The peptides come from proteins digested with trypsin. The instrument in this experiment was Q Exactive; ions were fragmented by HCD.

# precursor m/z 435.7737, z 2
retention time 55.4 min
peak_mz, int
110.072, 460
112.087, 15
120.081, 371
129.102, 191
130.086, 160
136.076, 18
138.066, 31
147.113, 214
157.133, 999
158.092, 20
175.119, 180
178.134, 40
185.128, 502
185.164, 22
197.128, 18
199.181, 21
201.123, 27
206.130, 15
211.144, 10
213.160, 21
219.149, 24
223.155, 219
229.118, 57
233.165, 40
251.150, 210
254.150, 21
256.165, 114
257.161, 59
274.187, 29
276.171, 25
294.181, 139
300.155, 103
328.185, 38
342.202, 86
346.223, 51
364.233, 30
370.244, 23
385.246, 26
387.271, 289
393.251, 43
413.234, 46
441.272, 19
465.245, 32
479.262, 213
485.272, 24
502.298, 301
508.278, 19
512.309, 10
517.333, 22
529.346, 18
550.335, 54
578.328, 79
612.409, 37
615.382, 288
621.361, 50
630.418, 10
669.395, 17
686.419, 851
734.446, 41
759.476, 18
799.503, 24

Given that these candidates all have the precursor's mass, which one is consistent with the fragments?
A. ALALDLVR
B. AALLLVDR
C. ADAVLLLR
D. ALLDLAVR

Candidate A. Ion types: b and y; matched: 9 for A, 5 for B, 2 for C and 6 for D.

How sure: very strong, 99%
Peak annotations: {"175.12": "y(1)", "274.19": "y(2)", "387.27": "y(3)", "502.30": "y(4)", "615.38": "y(5)", "686.42": "y(6)", "799.50": "y(7)", "185.13": "b(2)", "256.17": "b(3)", "158.09": "y(1)-NH3", "257.16": "y(2)-NH3", "370.24": "y(3)-NH3", "485.27": "y(4)-NH3", "669.40": "y(6)-NH3", "157.13": "a(2)", "185.16": "internal LV-CO", "201.12": "internal LD-CO", "213.16": "internal LV", "229.12": "internal LD", "300.16": "internal ALD", "328.19": "internal DLV", "342.20": "internal LDL", "441.27": "internal LDLV", "112.09": "immonium R-NH3"}